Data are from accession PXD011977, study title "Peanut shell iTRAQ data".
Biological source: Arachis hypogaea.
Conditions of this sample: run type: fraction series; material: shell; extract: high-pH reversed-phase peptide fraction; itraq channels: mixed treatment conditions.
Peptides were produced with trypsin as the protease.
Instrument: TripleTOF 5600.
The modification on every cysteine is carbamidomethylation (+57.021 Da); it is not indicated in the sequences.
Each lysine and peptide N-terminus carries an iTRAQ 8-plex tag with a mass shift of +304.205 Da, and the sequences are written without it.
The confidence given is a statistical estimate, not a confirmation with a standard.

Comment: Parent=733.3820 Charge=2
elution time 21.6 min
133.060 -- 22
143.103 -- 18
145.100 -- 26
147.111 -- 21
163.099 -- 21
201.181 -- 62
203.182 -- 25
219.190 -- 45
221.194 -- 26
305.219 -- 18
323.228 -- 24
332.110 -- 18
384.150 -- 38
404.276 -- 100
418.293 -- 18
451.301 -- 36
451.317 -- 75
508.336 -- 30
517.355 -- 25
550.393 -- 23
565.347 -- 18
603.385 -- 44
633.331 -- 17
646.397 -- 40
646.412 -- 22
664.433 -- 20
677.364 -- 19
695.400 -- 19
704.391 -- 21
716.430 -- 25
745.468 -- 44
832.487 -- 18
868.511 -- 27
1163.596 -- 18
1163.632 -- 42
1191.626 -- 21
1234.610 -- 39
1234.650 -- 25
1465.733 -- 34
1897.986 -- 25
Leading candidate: VLEVSSEDAVN (99%)
Mods: only the fixed ones
Precursor error: -8.2 ppm
Share of listed intensity explained: 23%
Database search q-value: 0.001
Specificity: one end was not made by the enzyme
Order not shown by the fragments: S6-D8
Annotated peaks:
133.060 -- 22 (y1)
143.103 -- 18 (?)
145.100 -- 26 (?)
147.111 -- 21 (?)
163.099 -- 21 (?)
201.181 -- 62 (?)
203.182 -- 25 (?)
219.190 -- 45 (?)
221.194 -- 26 (?)
305.219 -- 18 (?)
323.228 -- 24 (?)
332.110 -- 18 (?)
384.150 -- 38 (?)
404.276 -- 100 (b1)
418.293 -- 18 (?)
451.301 -- 36 (?)
451.317 -- 75 (?)
508.336 -- 30 (?)
517.355 -- 25 (b2)
550.393 -- 23 (?)
565.347 -- 18 (?)
603.385 -- 44 (?)
633.331 -- 17 (?)
646.397 -- 40 (?)
646.412 -- 22 (b3)
664.433 -- 20 (?)
677.364 -- 19 (?)
695.400 -- 19 (?)
704.391 -- 21 (?)
716.430 -- 25 (?)
745.468 -- 44 (b4)
832.487 -- 18 (b5)
868.511 -- 27 (?)
1163.596 -- 18 (b8)
1163.632 -- 42 (?)
1191.626 -- 21 (?)
1234.610 -- 39 (?)
1234.650 -- 25 (b9)
1465.733 -- 34 (?)
1897.986 -- 25 (?)